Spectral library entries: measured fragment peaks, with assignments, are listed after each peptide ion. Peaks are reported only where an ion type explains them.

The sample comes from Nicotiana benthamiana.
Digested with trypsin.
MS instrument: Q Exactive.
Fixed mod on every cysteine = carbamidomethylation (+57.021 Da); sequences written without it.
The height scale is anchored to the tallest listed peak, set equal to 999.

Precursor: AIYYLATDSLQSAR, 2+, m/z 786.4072
[101.071,68] immonium Q
[136.075,999] immonium Y
[157.133,298] a2
[175.119,193] y1
[185.128,338] b2
[198.087,41] internal QS-H2O
[216.097,69] internal QS
[249.159,92] internal IY-CO
[277.154,73] internal IY
[299.138,295] internal YY-CO
[327.133,250] internal YY
[333.187,117] y3
[348.191,485] b3
[440.217,150] internal IYY
[483.260,103] a4
[511.254,177] b4
[522.277,37] y10-H2O^2
[574.326,47] y5
[624.337,37] b5
[643.353,65] y6-H2O
[661.362,267] y6
[776.389,195] y7
[877.435,478] y8
[930.461,74] y9-H2O
[931.446,50] y9-NH3
[948.472,824] y9
[1043.538,43] y10-H2O
[1061.555,454] y10
[1224.621,260] y11
[1387.680,83] y12
Chance of being right: 0.99

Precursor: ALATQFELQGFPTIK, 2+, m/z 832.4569
[101.071,296] immonium Q
[102.055,125] immonium E
[120.081,514] immonium F
[129.102,539] y1-H2O
[130.086,193] y1-NH3
[145.097,107] internal AT-CO
[147.113,330] y1
[155.081,171] internal AT-H2O
[157.133,588] a2
[171.113,162] internal PT-CO
[173.092,200] internal AT
[181.097,140] internal PT-H2O
[185.128,803] b2
[197.128,102] internal TI-H2O
[199.107,127] internal PT
[215.139,158] internal TI
[230.113,228] internal TQ
[242.150,90] internal LQ
[256.165,268] b3
[260.196,166] y2
[283.141,141] internal ATQ-H2O
[301.151,119] internal ATQ
[339.201,165] b4-H2O
[357.212,122] b4
[458.297,999] y4
[605.365,110] y5
[662.387,351] y6
[773.423,138] y7-NH3
[790.444,175] y7
[903.534,258] y8
[1032.571,296] y9
[1162.623,288] y10-NH3
[1179.642,448] y10
Chance of being right: 0.99

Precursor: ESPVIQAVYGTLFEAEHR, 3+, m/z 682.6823
[101.072,120] immonium Q
[102.055,190] a1
[110.072,170] immonium H
[120.081,999] immonium F
[136.076,489] immonium Y
[143.118,117] internal AV-CO
[169.133,520] internal PV-CO
[171.114,117] internal AV
[175.119,299] y1
[187.144,71] internal TL-CO
[189.086,143] a2
[197.129,425] internal PV
[199.072,98] b2-H2O
[200.104,103] internal QA
[201.088,93] internal EA
[213.161,78] internal VI
[215.140,96] internal TL
[217.081,68] b2
[242.150,182] internal IQ
[296.124,306] b3-H2O
[299.169,155] internal QAV
[310.213,122] internal PVI
[312.179,171] y2
[313.186,197] internal IQA
[394.684,68] y6^2
[395.191,236] b4-H2O
[509.308,75] internal PVIQA
[512.258,187] y4
[608.380,94] internal PVIQAV
[641.300,236] y5
[752.366,110] y13-NH3^2
[788.369,430] y6
[817.424,74] y14^2
[901.448,157] y7
[1002.487,128] y8
[1059.520,254] y9
[1222.586,294] y10
[1321.646,96] y11
Chance of being right: 0.99